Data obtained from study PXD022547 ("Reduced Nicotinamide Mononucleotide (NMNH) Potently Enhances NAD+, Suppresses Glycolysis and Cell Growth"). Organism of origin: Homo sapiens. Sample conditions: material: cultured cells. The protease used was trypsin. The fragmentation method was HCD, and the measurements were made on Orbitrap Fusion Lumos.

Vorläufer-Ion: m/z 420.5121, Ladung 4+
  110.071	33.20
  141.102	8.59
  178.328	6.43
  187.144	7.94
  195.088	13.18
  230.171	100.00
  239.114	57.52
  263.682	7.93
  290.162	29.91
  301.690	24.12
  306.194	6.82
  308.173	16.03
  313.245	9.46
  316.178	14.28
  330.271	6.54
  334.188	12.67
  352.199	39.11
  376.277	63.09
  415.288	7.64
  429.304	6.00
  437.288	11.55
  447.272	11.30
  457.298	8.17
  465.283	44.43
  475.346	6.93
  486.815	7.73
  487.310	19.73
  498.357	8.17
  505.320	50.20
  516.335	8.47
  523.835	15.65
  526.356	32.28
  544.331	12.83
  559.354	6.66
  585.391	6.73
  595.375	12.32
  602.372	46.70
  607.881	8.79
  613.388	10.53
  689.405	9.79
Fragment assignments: 376.277 = y1 +K[TMT6plex] | 505.320 = y2 +E | 602.372 = y3 +P | 301.690 = y3++ | 689.405 = y4 +S | 523.835 = y5++ +K[TMT6plex] | 559.354 = y6++ +A | 607.881 = y7++ +P | 239.114 = b2 +HT | 352.199 = b3 +I | 465.283 = b4 +I | 487.310 = y2-H2O | 334.188 = b3-H2O | 447.272 = b4-H2O | 544.331 = b5-H2O | 486.815 = b7-H2O++ | 437.288 = a4 | 429.304 = internal-AK[TMT6plex] | 516.335 = internal-AK[TMT6plex]S | 526.356 = internal-PAK[TMT6plex] | 613.388 = internal-PAK[TMT6plex]S | 110.071 = imm(H) | 230.171 = cleaved tag
Putative peptide: HTIIPAK[TMT6plex]SPEK[TMT6plex]
Estimated confidence: almost certain
Modified residues: a TMT 6/10/11-plex tag on K7 and a TMT 6/10/11-plex tag on K11
Elemental formula: C71[13C]8H133N17[15N]2O20
Monoisotopic mass: 1678.0183 Da
Mass error: +0.6 ppm
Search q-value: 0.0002
Species: Homo sapiens
Measured neutral mass: 1678.019 Da